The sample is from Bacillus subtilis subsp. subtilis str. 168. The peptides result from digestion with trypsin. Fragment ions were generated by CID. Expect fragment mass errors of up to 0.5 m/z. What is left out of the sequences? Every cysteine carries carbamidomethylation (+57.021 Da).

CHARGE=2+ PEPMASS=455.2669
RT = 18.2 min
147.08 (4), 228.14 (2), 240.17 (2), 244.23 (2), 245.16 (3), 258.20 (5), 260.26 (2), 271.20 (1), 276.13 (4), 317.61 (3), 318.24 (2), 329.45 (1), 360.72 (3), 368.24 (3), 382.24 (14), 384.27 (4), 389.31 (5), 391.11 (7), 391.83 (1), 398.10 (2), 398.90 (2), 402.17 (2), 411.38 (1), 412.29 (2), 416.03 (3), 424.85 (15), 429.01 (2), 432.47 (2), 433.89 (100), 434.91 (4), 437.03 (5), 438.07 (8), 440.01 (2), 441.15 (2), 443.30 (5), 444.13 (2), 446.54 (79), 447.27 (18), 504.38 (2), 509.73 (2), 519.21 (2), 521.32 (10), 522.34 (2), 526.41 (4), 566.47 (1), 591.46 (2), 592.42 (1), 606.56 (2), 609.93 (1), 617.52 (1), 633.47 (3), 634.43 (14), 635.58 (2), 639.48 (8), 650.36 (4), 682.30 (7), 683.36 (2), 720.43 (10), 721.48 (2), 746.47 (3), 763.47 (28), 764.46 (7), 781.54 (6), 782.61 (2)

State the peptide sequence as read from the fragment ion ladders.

The neutral mass is 908.519 Da for the 2+ precursor at m/z 455.2669.

The y ions, taken from the C-terminus, build up from water plus a proton (19.018):
y1 147.08: +128.06 = K/Q
y2 276.13: +129.05 = E
y3 389.31: +113.18 = L/I
y4 526.41: +137.10 = H
MH+ - last y ion: 383.12 = a gap, not read here

The b ladder begins at 1.007 (a proton) and is read from the N-terminus:
b2 228.14: +227.13 = a gap (could be A + R, or K/Q + V, or L/I + N, in either order)
b3 384.27: +156.13 = R
b4 521.32: +137.05 = H
b5 634.43: +113.11 = L/I
b6 763.47: +129.04 = E
Remaining mass between the last b ion and MH+ - H2O: 128.05 = K/Q

The steps fix (227.13 Da)RHLE(K/Q), where a mass stands for residues that they leave open. Any L could be I.

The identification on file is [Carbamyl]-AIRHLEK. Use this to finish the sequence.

[Carbamyl]-AI weighs 227.127, for the gap of 227.13.
Total: 908.519 Da calculated, 908.519 Da from the precursor.

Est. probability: 90%
Labelled peaks: y_1 = 147.08, b_2 = 228.14, y_2-H2O = 258.20, y_2 = 276.13, b_6 2+ = 382.24, b_3 = 384.27, y_3 = 389.31, precursor-H2O 2+ = 446.54, b_4 = 521.32, b_4 M+1 = 522.34, y_4 = 526.41, b_5 = 634.43, b_5 M+1 = 635.58, b_6-NH3 = 746.47, b_6 = 763.47, b_6 M+1 = 764.46